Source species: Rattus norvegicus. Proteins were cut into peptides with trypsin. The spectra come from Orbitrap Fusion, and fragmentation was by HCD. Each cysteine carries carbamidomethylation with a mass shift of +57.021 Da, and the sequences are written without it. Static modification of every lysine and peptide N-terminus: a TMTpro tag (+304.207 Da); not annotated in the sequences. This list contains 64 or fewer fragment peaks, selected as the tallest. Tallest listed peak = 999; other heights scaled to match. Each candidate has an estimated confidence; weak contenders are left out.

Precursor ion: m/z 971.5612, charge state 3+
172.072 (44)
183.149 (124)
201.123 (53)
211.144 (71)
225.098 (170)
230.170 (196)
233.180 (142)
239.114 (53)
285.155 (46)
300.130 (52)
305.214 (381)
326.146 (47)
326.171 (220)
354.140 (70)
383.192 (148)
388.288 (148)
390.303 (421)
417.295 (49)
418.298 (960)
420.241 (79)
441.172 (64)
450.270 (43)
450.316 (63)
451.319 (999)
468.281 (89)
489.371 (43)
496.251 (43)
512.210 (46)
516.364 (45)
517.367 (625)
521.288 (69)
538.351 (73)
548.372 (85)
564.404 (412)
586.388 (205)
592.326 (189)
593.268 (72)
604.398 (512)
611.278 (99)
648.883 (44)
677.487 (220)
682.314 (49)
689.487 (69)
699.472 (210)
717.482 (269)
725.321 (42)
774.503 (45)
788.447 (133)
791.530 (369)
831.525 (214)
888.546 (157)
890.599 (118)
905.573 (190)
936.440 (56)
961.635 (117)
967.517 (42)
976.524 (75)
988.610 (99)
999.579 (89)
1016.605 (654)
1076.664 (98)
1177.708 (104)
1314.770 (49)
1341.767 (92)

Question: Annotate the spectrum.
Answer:
451.319,y1 +K
564.404,y2 +L
677.487,y3 +L
791.530,y4 +N
890.599,y5 +V
961.635,y6 +A
1076.664,y7 +D
1177.708,y8 +T
1314.770,y9 +H
418.298,b1 +I
517.367,b2 +V
604.398,b3 +S
717.482,b4 +I
831.525,b5 +N
888.546,b6 +G
1016.605,b7 +Q
1341.767,b10 +PLD
976.524,b16++
774.503,y4-NH3
648.883,y9-H2O++
586.388,b3-H2O
699.472,b4-H2O
999.579,b7-NH3
967.517,b16-H2O++
390.303,a1
489.371,a2
689.487,a4
988.610,a7
172.072,NG internal
183.149,PL-CO internal
201.123,SI internal
211.144,PL internal
225.098,SH internal
239.114,HT internal
285.155,ING internal
300.130,NGQ internal
326.146,SHT internal
326.171,PLD internal
354.140,HTD internal
383.192,PLDG internal
441.172,SHTD internal
305.214,tag ion

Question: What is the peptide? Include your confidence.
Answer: IVSINGQPLDGLSHTDAVNLLK (confidence 0.99)

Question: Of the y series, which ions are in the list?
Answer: y1, y2, y3, y4, y5, y6, y7, y8 and y9.

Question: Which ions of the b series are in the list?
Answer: b1, b2, b3, b4, b5, b6, b7, b10 and b16.

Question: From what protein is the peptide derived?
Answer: InaD-like protein (Patj, F1MAD2), residues 1762 to 1783.

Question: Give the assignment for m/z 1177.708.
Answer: m/z 1177.708 represents y8, namely the last 8 residues (TDAVNLLK), charge 1+.